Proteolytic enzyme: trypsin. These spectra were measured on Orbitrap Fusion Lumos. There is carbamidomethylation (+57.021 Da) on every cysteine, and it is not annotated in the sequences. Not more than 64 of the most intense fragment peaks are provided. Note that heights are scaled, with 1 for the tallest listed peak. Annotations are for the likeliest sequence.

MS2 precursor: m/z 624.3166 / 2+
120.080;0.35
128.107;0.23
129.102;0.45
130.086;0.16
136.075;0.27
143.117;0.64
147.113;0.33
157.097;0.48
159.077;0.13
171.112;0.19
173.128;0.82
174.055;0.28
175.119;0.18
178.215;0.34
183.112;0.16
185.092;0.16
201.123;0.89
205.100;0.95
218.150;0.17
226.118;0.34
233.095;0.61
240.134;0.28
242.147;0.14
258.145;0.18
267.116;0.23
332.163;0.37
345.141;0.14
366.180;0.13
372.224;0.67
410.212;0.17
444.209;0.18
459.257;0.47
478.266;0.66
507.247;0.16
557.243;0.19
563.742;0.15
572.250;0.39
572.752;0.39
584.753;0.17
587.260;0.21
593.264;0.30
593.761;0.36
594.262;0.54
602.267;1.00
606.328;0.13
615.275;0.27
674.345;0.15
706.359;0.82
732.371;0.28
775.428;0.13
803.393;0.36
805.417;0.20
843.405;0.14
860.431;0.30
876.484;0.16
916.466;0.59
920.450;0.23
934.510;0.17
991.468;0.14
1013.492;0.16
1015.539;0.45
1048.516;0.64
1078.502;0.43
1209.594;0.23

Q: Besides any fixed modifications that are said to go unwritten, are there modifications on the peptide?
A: Negative.

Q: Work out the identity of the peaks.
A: y1+ +K (147.113); y6+ (674.345); y7+ +E (803.393); y8+ +I (916.466); y9+ +V (1015.539); b2+ +TM (233.095); b3+ +V (332.163); y1-H2O+ (129.102); y1-NH3+ (130.086); a2+ (205.100)

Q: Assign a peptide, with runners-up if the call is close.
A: TMVIENLEGNK (0.99)
Probable co-eluting peptide: VTGADVPMPYAK [z=2] - b2+ (201.123); y2+ (218.150); b3+ (258.145); b5+ (444.209); y4+ (478.266); y6+ (706.359); y8+ (920.450); y10+ (1048.516)